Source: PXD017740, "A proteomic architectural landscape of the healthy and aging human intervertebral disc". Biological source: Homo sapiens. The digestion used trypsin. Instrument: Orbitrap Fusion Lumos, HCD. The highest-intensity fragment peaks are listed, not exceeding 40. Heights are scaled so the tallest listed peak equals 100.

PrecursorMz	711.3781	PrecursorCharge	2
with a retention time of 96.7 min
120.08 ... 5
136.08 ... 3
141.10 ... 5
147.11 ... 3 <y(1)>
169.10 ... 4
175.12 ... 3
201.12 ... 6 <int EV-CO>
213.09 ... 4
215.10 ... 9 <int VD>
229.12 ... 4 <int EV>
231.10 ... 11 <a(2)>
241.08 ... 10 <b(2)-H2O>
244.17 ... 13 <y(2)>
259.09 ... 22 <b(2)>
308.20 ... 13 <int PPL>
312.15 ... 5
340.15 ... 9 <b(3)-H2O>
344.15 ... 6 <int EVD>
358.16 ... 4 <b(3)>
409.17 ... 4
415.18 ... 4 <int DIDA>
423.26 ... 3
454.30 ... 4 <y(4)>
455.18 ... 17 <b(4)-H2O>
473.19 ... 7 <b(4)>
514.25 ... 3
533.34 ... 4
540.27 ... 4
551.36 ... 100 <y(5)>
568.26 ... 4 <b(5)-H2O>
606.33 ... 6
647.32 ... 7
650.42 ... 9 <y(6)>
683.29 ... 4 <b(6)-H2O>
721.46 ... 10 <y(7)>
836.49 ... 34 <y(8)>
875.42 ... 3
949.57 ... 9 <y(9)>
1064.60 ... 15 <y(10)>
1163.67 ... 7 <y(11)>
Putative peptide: EEVDIDAVPPLPK [0.99]
Modifications: none
Monoisotopic mass: 1420.7450 Da
Mass error: -2.3 ppm
Explained intensity: 84%
Cleavages seen: 10 of 12
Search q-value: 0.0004
Source protein: Mimecan (OGN, P20774)
Position in protein: 107-119
Species: Homo sapiens
Neutral mass: 1420.742 Da
Peptide ends: one end was not made by the enzyme
Stretches of unproven order: P10-L11